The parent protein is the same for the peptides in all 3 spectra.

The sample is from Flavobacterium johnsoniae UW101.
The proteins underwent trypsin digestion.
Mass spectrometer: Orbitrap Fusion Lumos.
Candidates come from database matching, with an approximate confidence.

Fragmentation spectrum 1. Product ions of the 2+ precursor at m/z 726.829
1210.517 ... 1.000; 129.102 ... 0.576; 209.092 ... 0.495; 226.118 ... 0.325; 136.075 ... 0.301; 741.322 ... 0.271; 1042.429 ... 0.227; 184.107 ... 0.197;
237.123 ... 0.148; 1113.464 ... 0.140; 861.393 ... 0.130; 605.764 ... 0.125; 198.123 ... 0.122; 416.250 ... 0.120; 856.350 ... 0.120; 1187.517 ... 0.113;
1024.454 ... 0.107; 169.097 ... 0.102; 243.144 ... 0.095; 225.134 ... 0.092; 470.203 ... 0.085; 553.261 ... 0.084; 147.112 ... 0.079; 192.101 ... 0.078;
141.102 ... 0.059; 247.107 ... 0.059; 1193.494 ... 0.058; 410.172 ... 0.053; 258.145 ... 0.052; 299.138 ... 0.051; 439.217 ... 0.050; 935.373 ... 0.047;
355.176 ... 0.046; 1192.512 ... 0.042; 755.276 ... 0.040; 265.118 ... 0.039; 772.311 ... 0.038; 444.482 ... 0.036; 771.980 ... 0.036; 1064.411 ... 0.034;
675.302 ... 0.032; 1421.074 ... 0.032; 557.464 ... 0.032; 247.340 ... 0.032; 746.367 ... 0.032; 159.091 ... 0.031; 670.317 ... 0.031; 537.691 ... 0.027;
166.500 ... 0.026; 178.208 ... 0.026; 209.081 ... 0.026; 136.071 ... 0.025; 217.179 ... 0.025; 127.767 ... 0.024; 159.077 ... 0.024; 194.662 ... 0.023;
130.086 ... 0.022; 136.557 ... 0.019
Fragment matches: y1-H2O (129.102) | y1-NH3 (130.086) | imm Y (136.075) | int PA-CO (141.102) | y1 (147.112) | imm W (159.091) | int PA (169.097) | b2-H2O (225.134) | b2-NH3 (226.118) | b2 (243.144) | y2-H2O (258.145) | int PAW (355.176) | y3 (439.217) | int PAWD (470.203) | y4 (553.261) | y10^2+ (605.764) | y6 (741.322) | y7 (856.350) | y8 (1042.429) | y9 (1113.464) | y10-H2O (1192.512) | y10-NH3 (1193.494) | y10 (1210.517)
Top hit: NKPAWDGMNYEK
P(correct): 99%
Likely also present: YTYYDDNTPATK [z=2] - b2 (265.118) | y4 (416.250) | y7 (746.367) | y8 (861.393) | y9 (1024.454) | y10 (1187.517)

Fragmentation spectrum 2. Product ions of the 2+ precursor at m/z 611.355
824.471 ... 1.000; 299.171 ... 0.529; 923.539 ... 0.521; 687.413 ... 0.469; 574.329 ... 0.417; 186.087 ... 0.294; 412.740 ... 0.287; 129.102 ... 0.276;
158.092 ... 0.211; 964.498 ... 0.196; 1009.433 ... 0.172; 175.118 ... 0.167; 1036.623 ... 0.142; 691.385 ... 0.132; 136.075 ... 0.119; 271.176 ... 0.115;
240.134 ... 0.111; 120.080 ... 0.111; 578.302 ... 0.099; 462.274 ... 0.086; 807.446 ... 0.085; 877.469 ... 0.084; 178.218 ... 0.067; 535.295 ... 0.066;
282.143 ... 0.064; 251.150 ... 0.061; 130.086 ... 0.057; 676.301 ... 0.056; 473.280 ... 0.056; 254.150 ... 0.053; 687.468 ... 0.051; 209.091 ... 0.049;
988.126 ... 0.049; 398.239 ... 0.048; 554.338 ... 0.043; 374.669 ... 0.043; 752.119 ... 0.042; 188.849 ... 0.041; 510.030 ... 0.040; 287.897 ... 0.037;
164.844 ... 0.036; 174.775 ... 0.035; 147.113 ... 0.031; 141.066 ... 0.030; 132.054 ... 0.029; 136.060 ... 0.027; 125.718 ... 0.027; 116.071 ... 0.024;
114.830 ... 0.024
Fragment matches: a2 (158.092) | y1 (175.118) | b2 (186.087) | int HL (251.150) | a3 (271.176) | b3-NH3 (282.143) | b3 (299.171) | b4 (398.239) | y7^2+ (412.740) | y8^2+ (462.274) | y4 (473.280) | b5 (535.295) | y10^2+ (554.338) | y5 (574.329) | y6 (687.413) | y7-NH3 (807.446) | y7 (824.471) | y8 (923.539) | y9 (1036.623)
Top hit: NALVHLTNALR
P(correct): 99%

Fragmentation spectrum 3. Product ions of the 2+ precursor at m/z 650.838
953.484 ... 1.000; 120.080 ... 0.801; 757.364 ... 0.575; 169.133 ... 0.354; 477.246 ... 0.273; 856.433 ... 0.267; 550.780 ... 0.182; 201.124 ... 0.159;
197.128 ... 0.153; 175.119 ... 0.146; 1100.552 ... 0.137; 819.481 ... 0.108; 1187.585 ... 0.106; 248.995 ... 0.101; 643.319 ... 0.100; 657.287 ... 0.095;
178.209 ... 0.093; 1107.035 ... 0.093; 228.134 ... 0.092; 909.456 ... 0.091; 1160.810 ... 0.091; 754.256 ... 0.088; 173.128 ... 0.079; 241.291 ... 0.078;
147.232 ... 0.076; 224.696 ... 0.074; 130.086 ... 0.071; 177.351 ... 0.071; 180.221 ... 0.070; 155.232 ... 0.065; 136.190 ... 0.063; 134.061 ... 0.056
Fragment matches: imm F (120.080) | int PV-CO (169.133) | a2 (173.128) | y1 (175.119) | int PV (197.128) | b2 (201.124) | y8^2+ (477.246) | y9^2+ (550.780) | y5 (643.319) | y6 (757.364) | y7 (856.433) | y8 (953.484) | y9 (1100.552) | y10 (1187.585)
Top hit: LSFPVNSAYFR
P(correct): 99%

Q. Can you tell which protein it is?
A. Ig-like domain-containing protein (Fjoh_2273, A5FHL5).

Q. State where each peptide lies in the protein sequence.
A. LSFPVNSAYFR (359-369), NALVHLTNALR (424-434), NKPAWDGMNYEK (825-836).

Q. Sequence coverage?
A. The peptides cover 34 of the 871 residues, i.e. 4%.